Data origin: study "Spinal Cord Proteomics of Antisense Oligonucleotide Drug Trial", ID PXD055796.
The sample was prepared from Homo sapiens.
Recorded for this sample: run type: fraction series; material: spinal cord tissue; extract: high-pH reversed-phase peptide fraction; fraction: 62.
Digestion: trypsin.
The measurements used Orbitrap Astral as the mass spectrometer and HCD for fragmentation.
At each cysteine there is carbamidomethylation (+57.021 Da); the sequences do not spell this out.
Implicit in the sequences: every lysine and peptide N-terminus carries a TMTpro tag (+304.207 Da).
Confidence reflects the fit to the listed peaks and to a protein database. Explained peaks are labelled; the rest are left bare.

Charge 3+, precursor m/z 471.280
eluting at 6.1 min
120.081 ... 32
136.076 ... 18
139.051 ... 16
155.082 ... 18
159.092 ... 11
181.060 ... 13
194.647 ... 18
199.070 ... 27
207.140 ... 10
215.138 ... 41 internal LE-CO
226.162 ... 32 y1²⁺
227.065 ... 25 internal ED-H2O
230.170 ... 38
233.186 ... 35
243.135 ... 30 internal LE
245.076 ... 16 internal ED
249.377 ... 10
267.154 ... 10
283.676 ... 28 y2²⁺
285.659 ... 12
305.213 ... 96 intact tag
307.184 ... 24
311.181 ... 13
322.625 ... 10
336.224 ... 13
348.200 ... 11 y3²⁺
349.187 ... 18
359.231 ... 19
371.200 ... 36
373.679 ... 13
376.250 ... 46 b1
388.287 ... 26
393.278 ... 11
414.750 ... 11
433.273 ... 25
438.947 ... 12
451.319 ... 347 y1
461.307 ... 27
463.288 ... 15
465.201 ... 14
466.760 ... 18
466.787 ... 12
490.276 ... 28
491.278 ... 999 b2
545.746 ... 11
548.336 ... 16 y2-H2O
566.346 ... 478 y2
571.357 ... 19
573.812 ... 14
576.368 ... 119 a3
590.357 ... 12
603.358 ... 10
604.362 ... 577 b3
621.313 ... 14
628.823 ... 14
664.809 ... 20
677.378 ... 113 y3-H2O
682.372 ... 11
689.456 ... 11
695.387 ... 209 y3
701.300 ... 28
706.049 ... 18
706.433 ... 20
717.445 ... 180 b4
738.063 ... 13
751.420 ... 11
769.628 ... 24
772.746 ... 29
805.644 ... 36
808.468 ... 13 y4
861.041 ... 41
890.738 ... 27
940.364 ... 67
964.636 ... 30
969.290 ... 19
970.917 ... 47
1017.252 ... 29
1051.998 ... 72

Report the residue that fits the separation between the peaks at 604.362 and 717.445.
Taking the difference yields 113.083, in agreement with leucine or isoleucine (L/I), residue mass 113.084.

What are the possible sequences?
  ADILEDK, 0.99

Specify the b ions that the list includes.
b1, b2, b3 and b4.

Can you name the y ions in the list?
y1, y2, y3 and y4.